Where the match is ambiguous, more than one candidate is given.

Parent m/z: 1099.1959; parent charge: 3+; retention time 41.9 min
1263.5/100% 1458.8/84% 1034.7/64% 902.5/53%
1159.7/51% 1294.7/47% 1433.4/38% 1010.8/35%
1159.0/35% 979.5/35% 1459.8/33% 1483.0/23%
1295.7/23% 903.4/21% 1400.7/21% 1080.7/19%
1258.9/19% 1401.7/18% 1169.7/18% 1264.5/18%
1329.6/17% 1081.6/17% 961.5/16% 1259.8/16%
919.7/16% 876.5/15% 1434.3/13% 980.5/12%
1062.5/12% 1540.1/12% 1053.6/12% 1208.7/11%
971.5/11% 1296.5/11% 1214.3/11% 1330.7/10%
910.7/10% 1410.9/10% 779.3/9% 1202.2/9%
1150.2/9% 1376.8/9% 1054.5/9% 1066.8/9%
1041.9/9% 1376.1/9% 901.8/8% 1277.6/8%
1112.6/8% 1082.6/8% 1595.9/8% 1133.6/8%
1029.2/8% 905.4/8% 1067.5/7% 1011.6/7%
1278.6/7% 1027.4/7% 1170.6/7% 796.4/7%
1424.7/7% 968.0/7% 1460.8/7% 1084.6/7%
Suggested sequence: HGHVNYATVPSIC[Carbamidomethyl]YTHPEVASVGLTEEEAK
Est. probability: 0.99
Modifications: carbamidomethylation on C13; Theoretical neutral mass: 3294.5615 Da; Precursor error: +1.3 ppm; Share of listed intensity explained: 47%; Backbone bonds with an ion: 19 of 29; Taxon: Chlamydomonas reinhardtii; Measured neutral mass: 3294.566 Da; Order not fixed by the main ion series: P10-S11, C13-T15, E18-V19, S21-V22, G23-E26, A29-K30
Labelled peaks: 779.3: b7; 876.5: y8; 919.7: b16++; 961.5: b9-H2O; 968.0: b17++; 979.5: b9; 980.5: b9 isotope; 1010.8: y18++; 1034.7: y28+++; 1053.6: y29+++; 1062.5: y10; 1067.5: y19++; 1133.6: y11; 1159.0: y21++; 1208.7: y22++; 1294.7: y24++; 1376.1: y25++; 1410.9: b26++; 1433.4: y26++; 1458.8: y14; 1459.8: y14 isotope; 1483.0: y27++; 1540.1: b28++; 1595.9: y15

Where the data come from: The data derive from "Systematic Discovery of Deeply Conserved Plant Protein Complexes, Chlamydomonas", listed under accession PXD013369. Material from Chlamydomonas reinhardtii was analysed. Conditions of this sample: run type: fraction series; material: whole cells; fraction: 50. Cleavage enzyme: trypsin. The method of fragmentation was CID. Low-resolution MS/MS; allow 0.5 m/z on fragment masses.